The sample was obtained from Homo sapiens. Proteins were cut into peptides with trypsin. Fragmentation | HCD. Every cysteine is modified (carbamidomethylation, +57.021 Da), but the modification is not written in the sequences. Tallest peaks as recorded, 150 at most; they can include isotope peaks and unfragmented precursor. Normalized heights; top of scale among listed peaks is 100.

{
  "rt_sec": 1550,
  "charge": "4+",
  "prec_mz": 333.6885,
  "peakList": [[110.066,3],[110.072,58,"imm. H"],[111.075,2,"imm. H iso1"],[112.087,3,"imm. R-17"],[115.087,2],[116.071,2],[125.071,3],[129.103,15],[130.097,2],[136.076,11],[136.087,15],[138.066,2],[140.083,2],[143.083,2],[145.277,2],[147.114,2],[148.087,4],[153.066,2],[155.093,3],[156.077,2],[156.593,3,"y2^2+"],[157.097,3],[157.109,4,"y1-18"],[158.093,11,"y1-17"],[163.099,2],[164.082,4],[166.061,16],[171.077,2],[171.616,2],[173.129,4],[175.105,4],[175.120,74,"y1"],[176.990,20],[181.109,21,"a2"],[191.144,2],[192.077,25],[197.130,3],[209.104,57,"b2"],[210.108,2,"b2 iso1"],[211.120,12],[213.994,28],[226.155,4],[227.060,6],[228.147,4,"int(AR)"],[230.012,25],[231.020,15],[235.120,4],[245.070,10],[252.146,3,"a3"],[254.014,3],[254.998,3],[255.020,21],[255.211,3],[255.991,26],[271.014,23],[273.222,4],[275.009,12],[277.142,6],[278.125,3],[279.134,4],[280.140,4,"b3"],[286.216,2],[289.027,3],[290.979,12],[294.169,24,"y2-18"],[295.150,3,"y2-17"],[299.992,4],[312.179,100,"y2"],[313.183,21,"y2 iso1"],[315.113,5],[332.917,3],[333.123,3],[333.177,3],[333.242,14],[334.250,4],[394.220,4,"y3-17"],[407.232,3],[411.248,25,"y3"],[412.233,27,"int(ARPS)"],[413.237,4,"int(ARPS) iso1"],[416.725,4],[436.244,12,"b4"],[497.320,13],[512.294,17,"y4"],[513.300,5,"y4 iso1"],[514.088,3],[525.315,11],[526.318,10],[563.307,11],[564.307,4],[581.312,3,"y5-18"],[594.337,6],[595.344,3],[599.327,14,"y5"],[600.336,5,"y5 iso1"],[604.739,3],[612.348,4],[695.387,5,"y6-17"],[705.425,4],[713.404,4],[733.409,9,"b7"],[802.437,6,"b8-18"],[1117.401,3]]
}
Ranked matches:
1. AHARPSLSTVHR	very strong, 99%
Chemical formula: C56H94N22O16 | Monoisotopic mass: 1330.7218 Da | Precursor error: +2.3 ppm | Explained intensity: 51% | Bond coverage: 8 of 11 | Protein: Coiled-coil domain-containing protein 116 (CCDC116, Q8IYX3) | Position in protein: 124-135 | Organism: Homo sapiens | Residues whose order the peaks leave open: A1-H2, P5-L7